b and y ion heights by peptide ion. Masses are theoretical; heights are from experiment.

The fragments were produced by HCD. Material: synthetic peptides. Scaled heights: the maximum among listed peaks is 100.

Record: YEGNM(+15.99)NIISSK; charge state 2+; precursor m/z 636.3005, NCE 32
147.113/21 "y1"
234.145/29 "y2"
293.113/56 "b2"
321.177/100 "y3"
350.135/10 "b3"
404.715/3 "y7^2+"
434.261/58 "y4"
461.737/3 "y8^2+"
464.178/3 "b4"
490.247/3 "y9^2+"
547.345/12 "y5"
554.769/3 "y10^2+"
611.213/1 "b5"
661.388/22 "y6"
808.423/15 "y7"
838.340/6 "b7"
922.466/11 "y8"
979.488/89 "y9"
1108.530/15 "y10"

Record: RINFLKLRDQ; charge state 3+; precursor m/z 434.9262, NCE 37
147.076/2 "y1"
262.103/3 "y2"
270.192/10 "b2"
330.195/2 "y5^2+"
384.235/68 "b3"
418.204/11 "y3"
443.287/1 "b7^2+"
531.289/100 "y4"
578.851/2 "b9^2+"
644.388/11 "b5"
659.383/56 "y5"
772.483/9 "b6"

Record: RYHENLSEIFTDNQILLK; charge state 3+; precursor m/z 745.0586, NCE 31
147.113/14 "y1"
260.197/15 "y2"
293.640/5 "b4^2+"
320.172/3 "b2"
350.662/54 "b5^2+"
373.281/17 "y3"
407.204/37 "b6^2+"
450.720/31 "b7^2+"
457.231/10 "b3"
472.774/2 "y8^2+"
486.365/9 "y4"
515.241/100 "b8^2+"
546.308/3 "y9^2+"
571.783/24 "b9^2+"
586.273/9 "b4"
614.424/3 "y5"
645.317/4 "b10^2+"
695.841/2 "b11^2+"
700.316/16 "b5"
728.466/13 "y6"
753.355/2 "b12^2+"
810.376/2 "b13^2+"
813.400/13 "b6"
843.493/23 "y7"
874.405/8 "b14^2+"
900.432/7 "b7"
930.947/2 "b15^2+"
944.541/47 "y8"
987.489/2 "b16^2+"
1029.475/50 "b8"
1091.609/41 "y9"
1142.559/16 "b9"
1204.694/8 "y10"
1289.627/3 "b10"
1333.736/3 "y11"
1420.768/3 "y12"

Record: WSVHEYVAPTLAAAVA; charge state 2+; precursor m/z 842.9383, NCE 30
189.123/11 "y2"
260.160/3 "y3"
486.732/4 "b8^2+"
510.246/2 "b4"
535.259/8 "b9^2+"
585.783/37 "b10^2+"
639.289/7 "b5"
642.325/59 "b11^2+"
677.843/100 "b12^2+"
713.362/30 "b13^2+"
748.880/4 "b14^2+"
802.352/8 "b6"
901.420/20 "b7"
972.457/53 "b8"
1170.558/18 "b10"
1283.642/5 "b11"
1354.679/4 "b12"
1425.716/3 "b13"